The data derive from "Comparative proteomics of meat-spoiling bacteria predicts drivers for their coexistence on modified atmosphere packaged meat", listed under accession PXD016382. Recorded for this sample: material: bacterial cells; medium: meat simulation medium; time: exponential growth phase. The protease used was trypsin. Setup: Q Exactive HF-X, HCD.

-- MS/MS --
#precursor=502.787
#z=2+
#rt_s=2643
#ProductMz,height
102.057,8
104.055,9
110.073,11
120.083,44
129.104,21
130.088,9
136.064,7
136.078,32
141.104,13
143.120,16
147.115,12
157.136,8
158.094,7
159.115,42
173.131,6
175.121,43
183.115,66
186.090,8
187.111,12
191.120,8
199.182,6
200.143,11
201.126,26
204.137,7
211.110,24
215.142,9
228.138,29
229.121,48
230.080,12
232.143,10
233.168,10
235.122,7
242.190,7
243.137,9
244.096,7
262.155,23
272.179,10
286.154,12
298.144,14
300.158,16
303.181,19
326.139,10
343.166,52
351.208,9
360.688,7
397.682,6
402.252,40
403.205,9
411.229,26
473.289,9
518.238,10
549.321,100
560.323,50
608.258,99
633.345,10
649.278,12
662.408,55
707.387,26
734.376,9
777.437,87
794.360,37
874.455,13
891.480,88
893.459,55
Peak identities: {"175.121": "y1 +R", "303.181": "y2 +Q", "402.252": "y3 +V", "549.321": "y4 +F", "662.408": "y5 +L", "777.437": "y6 +D", "891.480": "y7 +N", "228.138": "b2 +IN", "343.166": "b3 +D", "158.094": "y1-NH3", "286.154": "y2-NH3", "874.455": "y7-NH3", "211.110": "b2-NH3", "326.139": "b3-NH3", "200.143": "a2", "201.126": "int DL-CO", "229.121": "int DL", "230.080": "int ND", "120.083": "F immonium"}
Assignment: INDLFVQR
Match confidence: confident
Modifications: none
Monoisotopic mass: 1003.5451 Da
Explained intensity: 47%
Bond coverage: 7 of 7
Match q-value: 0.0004
Measured neutral mass: 1003.559 Da
Order taken from the database: none